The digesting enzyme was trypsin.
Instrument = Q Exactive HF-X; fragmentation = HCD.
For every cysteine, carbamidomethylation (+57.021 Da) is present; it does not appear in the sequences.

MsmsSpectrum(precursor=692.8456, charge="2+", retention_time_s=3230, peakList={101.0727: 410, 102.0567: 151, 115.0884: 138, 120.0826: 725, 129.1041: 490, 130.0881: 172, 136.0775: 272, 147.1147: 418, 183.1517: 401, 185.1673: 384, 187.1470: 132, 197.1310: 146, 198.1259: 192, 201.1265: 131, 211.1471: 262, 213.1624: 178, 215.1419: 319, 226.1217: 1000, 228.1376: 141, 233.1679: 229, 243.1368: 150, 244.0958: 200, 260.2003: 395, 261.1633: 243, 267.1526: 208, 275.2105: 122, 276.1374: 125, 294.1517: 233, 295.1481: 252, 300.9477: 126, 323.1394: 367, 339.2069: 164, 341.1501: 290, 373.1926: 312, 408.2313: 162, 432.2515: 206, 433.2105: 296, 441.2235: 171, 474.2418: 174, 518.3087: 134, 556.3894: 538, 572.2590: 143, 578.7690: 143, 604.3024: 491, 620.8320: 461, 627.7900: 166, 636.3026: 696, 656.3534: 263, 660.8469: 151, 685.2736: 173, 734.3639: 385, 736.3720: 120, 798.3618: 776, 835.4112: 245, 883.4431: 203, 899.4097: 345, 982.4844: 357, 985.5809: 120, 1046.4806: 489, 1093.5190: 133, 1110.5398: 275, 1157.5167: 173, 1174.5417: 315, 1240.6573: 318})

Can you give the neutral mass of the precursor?
The calculation (m/z − 1.00728) × 2 returns 1383.677 Da.

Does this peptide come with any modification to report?
Yes. To be listed: oxidation on M10.

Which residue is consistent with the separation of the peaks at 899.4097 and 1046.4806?
Difference 147.0709, in line with phenylalanine (F) (residue mass 147.0684).

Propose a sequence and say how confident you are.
{"LPQFTPEMFM(+15.99)K": "99%"}

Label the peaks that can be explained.
y1 at 147.1147, y2 at 294.1517, y3 at 441.2235, y4 at 572.2590, y6 at 798.3618, y7 at 899.4097, y8 at 1046.4806, y9 at 1174.5417, y10 2+ at 636.3026, b2 at 211.1471, b3 at 339.2069, y1-H2O at 129.1041, y1-NH3 at 130.0881, y6-CH4SO at 734.3639, y7-CH4SO at 835.4112, y8-CH4SO at 982.4844, y9-CH4SO at 1110.5398, y9-NH3 at 1157.5167, y9-H2O 2+ at 578.7690, y10-CH4SO 2+ at 604.3024, y10-NH3 2+ at 627.7900, a2 at 183.1517, precursor-CH4SO 2+ at 660.8469, int. PQF at 373.1926, int. PQFT at 474.2418, Imm-Q at 101.0727, Imm-E at 102.0567, Imm-F at 120.0826

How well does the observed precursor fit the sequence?
With a calculated m/z of 692.8356, the error comes to +14.4 ppm.

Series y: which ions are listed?
y1, y2, y3, y4, y6, y7, y8, y9 and y10.